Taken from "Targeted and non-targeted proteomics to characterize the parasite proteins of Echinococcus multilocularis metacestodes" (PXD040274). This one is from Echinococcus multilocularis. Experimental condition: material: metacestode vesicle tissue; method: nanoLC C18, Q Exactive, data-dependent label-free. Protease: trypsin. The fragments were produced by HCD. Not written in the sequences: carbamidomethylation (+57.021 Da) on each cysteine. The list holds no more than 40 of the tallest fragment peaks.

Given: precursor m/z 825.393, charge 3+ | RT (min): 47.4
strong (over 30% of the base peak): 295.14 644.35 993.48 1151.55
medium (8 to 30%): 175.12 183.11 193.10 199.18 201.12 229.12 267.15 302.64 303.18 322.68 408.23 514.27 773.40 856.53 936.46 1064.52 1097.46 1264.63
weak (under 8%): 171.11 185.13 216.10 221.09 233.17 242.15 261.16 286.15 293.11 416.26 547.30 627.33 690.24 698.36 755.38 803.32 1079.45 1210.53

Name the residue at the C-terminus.
Arginine [R].

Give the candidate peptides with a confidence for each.
  FFILDECDGLLSAGYEPMIQR	99%

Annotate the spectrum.
171.11  int GL
175.12  y1
183.11  int LS-H2O
193.10  int GY-CO
201.12  int LS
216.10  int SAG
221.09  int GY
233.17  int FI-CO
242.15  int IQ
261.16  int FI
267.15  a2
286.15  y2-NH3
293.11  int YE
295.14  b2
303.18  y2
322.68  y5++
408.23  b3
416.26  y3
547.30  y4
627.33  y5-NH3
644.35  y5
755.38  y6-H2O
773.40  y6
936.46  y7
993.48  y8
1064.52  y9
1079.45  b9-H2O
1097.46  b9
1151.55  y10
1264.63  y11

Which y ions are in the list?
y1, y2, y3, y4, y5, y6, y7, y8, y9, y10 and y11.

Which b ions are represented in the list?
b2, b3 and b9.